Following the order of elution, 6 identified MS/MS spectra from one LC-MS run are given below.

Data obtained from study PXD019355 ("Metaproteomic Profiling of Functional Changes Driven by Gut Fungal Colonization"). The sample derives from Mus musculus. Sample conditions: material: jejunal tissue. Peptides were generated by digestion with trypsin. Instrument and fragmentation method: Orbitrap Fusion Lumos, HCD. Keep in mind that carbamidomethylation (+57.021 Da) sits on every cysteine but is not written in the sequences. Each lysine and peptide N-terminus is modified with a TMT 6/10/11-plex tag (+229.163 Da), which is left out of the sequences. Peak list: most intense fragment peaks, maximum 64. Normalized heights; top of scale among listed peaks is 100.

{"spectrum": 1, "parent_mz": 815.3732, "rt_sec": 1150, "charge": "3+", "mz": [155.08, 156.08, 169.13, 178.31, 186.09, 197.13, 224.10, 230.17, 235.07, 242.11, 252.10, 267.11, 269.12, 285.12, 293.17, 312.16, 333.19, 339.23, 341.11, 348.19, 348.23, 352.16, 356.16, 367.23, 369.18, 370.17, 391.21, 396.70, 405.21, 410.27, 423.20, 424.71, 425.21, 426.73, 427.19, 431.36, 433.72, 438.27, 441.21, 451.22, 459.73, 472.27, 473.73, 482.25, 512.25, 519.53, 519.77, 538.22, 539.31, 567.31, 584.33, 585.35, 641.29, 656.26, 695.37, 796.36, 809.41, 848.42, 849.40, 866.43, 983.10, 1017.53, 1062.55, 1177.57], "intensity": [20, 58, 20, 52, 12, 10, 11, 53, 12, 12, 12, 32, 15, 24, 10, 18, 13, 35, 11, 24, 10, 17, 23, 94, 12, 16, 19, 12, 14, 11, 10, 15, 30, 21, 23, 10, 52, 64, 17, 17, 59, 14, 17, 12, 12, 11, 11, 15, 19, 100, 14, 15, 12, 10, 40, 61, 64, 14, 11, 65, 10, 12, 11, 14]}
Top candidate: HAEQNGPVDGQGDNPGSQAAEH
Chance of being right: 99%
Close rivals: none found
Calculated mass: 2443.0951 Da
Peak assignments: 156.08 (y1 +H), 285.12 (y2 +E), 356.16 (y3 +A), 427.19 (y4 +A), 796.36 (y8), 367.23 (b1 +H), 438.27 (b2 +A), 567.31 (b3 +E), 695.37 (b4 +Q), 348.19 (b4²⁺), 809.41 (b5 +N), 405.21 (b5²⁺), 866.43 (b6 +G), 433.72 (b6²⁺), 482.25 (b7²⁺ +P), 1062.55 (b8 +V), 1177.57 (b9 +D), 267.11 (y2-H2O), 538.22 (y5-NH3), 269.12 (y5-H2O²⁺), 396.70 (b5-NH3²⁺), 848.42 (b6-H2O), 849.40 (b6-NH3), 424.71 (b6-H2O²⁺), 425.21 (b6-NH3²⁺), 473.73 (b7-NH3²⁺), 339.23 (a1), 410.27 (a2), 539.31 (a3), 155.08 (int GP), 169.13 (int PV-CO), 186.09 (int GQ), 197.13 (int PV), 224.10 (int PGS-H2O), 242.11 (int PGS), 312.16 (int PVD), 369.18 (int GPVD), 370.17 (int PGSQ), 441.21 (int PGSQA), 512.25 (int PGSQAA), 230.17 (tag ion)

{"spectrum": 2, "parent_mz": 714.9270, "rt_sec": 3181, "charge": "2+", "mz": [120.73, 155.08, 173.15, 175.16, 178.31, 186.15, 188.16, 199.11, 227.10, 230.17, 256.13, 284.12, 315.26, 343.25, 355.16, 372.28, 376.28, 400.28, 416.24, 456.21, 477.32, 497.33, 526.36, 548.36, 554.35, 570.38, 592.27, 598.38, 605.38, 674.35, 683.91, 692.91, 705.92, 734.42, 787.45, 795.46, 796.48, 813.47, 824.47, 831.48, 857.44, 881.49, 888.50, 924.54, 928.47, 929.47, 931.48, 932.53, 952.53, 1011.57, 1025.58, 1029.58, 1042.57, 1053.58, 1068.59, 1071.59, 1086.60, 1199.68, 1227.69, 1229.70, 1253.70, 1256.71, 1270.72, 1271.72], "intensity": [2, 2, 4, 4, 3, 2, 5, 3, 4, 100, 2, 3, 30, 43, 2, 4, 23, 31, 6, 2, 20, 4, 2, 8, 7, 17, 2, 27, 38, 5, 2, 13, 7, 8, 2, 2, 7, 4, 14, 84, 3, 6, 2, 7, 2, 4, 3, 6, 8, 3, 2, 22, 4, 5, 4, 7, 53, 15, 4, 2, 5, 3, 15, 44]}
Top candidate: LGPTPEGATK
Chance of being right: 99%
Close rivals: none found
Calculated mass: 1427.8390 Da
Peak assignments: 376.28 (y1 +K), 477.32 (y2 +T), 548.36 (y3 +A), 605.38 (y4 +G), 734.42 (y5 +E), 831.48 (y6 +P), 416.24 (y6²⁺), 932.53 (y7 +T), 1029.58 (y8 +P), 1086.60 (y9 +G), 343.25 (b1 +L), 400.28 (b2 +G), 497.33 (b3 +P), 598.38 (b4 +T), 824.47 (b6 +PE), 881.49 (b7 +G), 952.53 (b8 +A), 1053.58 (b9 +T), 813.47 (y6-H2O), 1011.57 (y8-H2O), 1068.59 (y9-H2O), 315.26 (a1), 372.28 (a2), 570.38 (a4), 796.48 (a6), 924.54 (a8), 1025.58 (a9), 705.92 (precursor-H2O²⁺), 155.08 (int GP), 199.11 (int PT), 227.10 (int PE), 256.13 (int GPT), 284.12 (int PEG), 355.16 (int PEGA), 456.21 (int PEGAT), 230.17 (tag ion)

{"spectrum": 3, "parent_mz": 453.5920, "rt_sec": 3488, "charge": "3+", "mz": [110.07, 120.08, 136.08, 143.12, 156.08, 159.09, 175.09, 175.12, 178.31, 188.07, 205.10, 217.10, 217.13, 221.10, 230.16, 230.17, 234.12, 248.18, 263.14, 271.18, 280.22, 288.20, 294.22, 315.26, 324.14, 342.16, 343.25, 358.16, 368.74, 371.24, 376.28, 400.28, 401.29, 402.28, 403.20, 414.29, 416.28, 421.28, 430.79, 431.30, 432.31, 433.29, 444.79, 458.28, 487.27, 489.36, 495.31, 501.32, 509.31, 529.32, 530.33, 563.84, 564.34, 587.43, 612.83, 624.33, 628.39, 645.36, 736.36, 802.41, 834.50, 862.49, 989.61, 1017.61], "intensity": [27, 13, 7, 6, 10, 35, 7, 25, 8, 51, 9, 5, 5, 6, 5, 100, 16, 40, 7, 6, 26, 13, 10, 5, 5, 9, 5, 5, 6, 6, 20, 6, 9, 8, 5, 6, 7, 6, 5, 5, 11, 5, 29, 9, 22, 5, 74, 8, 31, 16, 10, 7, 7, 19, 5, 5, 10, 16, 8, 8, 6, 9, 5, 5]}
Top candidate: KPFGEHW
Chance of being right: 95%
Close rivals: none found
Calculated mass: 1357.7549 Da
Peak assignments: 205.10 (y1 +W), 342.16 (y2 +H), 587.43 (b1 +K), 294.22 (b1²⁺), 416.28 (b3²⁺ +PF), 444.79 (b4²⁺ +G), 1017.61 (b5 +E), 509.31 (b5²⁺), 324.14 (y2-H2O), 989.61 (a5), 110.07 (Imm-H), 120.08 (Imm-F), 159.09 (Imm-W), 230.17 (tag ion)

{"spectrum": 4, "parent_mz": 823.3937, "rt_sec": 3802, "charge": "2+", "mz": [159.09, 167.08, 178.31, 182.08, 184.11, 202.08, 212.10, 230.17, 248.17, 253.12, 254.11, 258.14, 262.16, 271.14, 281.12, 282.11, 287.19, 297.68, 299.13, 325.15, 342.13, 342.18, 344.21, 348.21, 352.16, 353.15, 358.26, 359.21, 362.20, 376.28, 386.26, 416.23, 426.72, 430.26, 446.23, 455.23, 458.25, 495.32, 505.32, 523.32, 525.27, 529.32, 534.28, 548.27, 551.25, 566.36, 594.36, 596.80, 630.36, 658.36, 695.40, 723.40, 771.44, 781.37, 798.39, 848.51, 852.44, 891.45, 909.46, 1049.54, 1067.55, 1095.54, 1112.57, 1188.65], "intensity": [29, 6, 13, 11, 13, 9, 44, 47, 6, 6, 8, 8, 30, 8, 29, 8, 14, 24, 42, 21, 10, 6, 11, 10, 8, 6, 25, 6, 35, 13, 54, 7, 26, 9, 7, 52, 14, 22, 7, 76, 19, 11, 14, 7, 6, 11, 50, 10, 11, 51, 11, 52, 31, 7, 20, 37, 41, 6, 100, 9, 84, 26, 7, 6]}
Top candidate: GVHAEEGWPNSAY
Chance of being right: 99%
Close rivals: none found
Calculated mass: 1644.7735 Da
Peak assignments: 182.08 (y1 +Y), 253.12 (y2 +A), 551.25 (y5 +PNS), 287.19 (b1 +G), 386.26 (b2 +V), 523.32 (b3 +H), 594.36 (b4 +A), 723.40 (b5 +E), 852.44 (b6 +E), 426.72 (b6²⁺), 909.46 (b7 +G), 455.23 (b7²⁺), 1095.54 (b8 +W), 548.27 (b8²⁺), 596.80 (b9²⁺ +P), 891.45 (b7-H2O), 446.23 (b7-H2O²⁺), 358.26 (a2), 495.32 (a3), 566.36 (a4), 695.40 (a5), 1067.55 (a8), 184.11 (int PN-CO), 202.08 (int NS), 212.10 (int PN), 281.12 (int PNS-H2O), 299.13 (int PNS), 159.09 (Imm-W), 230.17 (tag ion)

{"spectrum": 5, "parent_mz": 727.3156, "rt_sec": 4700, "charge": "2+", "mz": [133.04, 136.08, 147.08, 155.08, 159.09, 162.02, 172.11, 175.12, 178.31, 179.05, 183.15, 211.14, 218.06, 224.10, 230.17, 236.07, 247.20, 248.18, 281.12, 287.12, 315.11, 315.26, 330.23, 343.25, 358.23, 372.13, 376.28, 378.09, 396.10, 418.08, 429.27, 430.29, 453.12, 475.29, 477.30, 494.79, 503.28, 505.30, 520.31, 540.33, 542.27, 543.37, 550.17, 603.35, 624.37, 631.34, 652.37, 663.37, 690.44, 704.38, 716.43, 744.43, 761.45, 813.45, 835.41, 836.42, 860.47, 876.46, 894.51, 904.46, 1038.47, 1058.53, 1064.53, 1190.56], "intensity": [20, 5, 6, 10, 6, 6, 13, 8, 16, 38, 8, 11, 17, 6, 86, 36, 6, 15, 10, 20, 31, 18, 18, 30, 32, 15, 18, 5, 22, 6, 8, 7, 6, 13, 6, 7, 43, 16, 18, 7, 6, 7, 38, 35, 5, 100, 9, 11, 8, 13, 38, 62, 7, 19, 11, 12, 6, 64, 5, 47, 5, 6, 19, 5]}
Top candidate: LCQLCPGCGC
Chance of being right: 99%
Close rivals: none found
Calculated mass: 1452.6185 Da
Peak assignments: 179.05 (y1 +C), 236.07 (y2 +G), 396.10 (y3 +C), 453.12 (y4 +G), 550.17 (y5 +P), 343.25 (b1 +L), 503.28 (b2 +C), 631.34 (b3 +Q), 744.43 (b4 +L), 904.46 (b5 +C), 1058.53 (b7 +PG), 218.06 (y2-H2O), 378.09 (y3-H2O), 315.26 (a1), 475.29 (a2), 603.35 (a3), 716.43 (a4), 876.46 (a5), 155.08 (int PG), 315.11 (int CPG), 372.13 (int PGCG), 133.04 (Imm-C(cam)), 230.17 (tag ion)

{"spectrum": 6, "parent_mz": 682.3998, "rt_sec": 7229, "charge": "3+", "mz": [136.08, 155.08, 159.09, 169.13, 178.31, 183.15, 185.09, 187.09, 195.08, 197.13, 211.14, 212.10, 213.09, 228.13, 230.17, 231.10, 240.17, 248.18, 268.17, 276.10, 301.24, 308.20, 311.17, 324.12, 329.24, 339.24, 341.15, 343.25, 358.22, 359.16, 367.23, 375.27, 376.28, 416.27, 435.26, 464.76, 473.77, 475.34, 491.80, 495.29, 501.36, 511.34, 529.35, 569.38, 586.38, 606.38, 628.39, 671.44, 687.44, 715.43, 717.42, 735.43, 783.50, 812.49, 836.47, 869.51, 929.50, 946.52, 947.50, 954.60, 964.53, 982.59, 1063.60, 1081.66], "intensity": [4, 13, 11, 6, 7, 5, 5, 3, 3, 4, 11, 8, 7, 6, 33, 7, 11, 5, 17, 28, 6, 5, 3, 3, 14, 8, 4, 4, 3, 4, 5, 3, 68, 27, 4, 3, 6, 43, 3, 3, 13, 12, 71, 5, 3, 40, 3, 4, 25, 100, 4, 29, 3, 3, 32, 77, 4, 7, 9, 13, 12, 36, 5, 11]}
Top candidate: VSLWPGLVQTEMVK
Chance of being right: 99%
Close rivals: none found
Calculated mass: 2044.1797 Da
Peak assignments: 376.28 (y1 +K), 475.34 (y2 +V), 606.38 (y3 +M), 735.43 (y4 +E), 836.47 (y5 +T), 964.53 (y6 +Q), 1063.60 (y7 +V), 329.24 (b1 +V), 416.27 (b2 +S), 529.35 (b3 +L), 715.43 (b4 +W), 812.49 (b5 +P), 869.51 (b6 +G), 982.59 (b7 +L), 1081.66 (b8 +V), 717.42 (y4-H2O), 946.52 (y6-H2O), 947.50 (y6-NH3), 473.77 (y6-H2O²⁺), 511.34 (b3-H2O), 301.24 (a1), 501.36 (a3), 687.44 (a4), 954.60 (a7), 155.08 (int PG), 213.09 (int TE-H2O), 228.13 (int VQ), 231.10 (int TE), 268.17 (int PGL), 341.15 (int QTE-H2O), 359.16 (int QTE), 367.23 (int PGLV), 495.29 (int PGLVQ), 159.09 (Imm-W), 230.17 (tag ion)